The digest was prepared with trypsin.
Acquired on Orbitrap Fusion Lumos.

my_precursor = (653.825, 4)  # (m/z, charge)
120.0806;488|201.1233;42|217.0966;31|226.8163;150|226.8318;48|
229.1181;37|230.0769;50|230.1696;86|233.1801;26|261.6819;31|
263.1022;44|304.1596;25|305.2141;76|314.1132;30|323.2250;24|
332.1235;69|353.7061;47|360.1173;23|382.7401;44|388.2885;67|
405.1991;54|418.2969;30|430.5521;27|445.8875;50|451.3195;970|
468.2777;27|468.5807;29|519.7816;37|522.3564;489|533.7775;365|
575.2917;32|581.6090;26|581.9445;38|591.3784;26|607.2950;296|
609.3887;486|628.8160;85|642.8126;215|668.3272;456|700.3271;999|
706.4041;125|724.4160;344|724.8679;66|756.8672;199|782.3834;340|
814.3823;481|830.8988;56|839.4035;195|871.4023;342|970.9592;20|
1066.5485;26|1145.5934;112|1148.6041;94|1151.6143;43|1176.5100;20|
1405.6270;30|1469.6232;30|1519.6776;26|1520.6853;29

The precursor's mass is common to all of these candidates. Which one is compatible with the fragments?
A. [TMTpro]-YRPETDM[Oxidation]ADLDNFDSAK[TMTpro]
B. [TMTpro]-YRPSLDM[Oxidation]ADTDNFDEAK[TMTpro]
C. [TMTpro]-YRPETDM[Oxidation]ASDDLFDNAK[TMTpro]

A

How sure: 0.99
Ions assigned: imm. F (120.08), internal-DL-CO (201.12), internal-DL (229.12), internal-DN (230.08), y2^2+ (261.68), internal-FD (263.10), whole tag (305.21), y4-H2O^2+ (353.71), y1 (451.32), b1 (468.28), y2 (522.36), b6^2+ (533.78), y3-H2O (591.38), b7^2+ (607.30), y3 (609.39), b8^2+ (642.81), b9^2+ (700.33), y4-H2O (706.40), y4 (724.42), b10^2+ (756.87), b11^2+ (814.38), b12^2+ (871.40), b6 (1066.55)